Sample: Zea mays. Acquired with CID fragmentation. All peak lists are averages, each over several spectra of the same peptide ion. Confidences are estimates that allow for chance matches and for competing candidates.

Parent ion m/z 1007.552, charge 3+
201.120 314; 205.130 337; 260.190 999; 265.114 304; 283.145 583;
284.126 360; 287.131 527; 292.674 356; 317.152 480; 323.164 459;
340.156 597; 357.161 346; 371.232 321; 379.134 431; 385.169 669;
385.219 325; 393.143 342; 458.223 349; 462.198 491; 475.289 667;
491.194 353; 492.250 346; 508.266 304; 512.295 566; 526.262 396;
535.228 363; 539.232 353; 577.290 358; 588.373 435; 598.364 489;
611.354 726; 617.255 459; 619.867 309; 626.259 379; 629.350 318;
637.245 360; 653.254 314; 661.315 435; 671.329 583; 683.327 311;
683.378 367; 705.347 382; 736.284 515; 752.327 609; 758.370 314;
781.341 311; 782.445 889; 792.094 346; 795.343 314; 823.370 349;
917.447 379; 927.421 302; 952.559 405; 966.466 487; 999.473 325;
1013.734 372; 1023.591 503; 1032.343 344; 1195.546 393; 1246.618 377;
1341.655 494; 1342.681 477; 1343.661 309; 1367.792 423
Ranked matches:
1. LRDQLGVLGALTSAGVKPDGGYYTLSQIK, 0.90
Modified residues: none
Assigned peaks: 260.190 [y2+], 371.232 [y3-NH3+], 385.219 [b3+], 393.143 [int DGGY], 475.289 [y4+], 508.266 [y8++], 512.295 [b10++], 588.373 [y5+], 653.254 [int PDGGYY], 671.329 [y12++], 683.378 [b6+], 782.445 [b7+], 952.559 [b9+], 1023.591 [b10+], 1341.655 [y12+]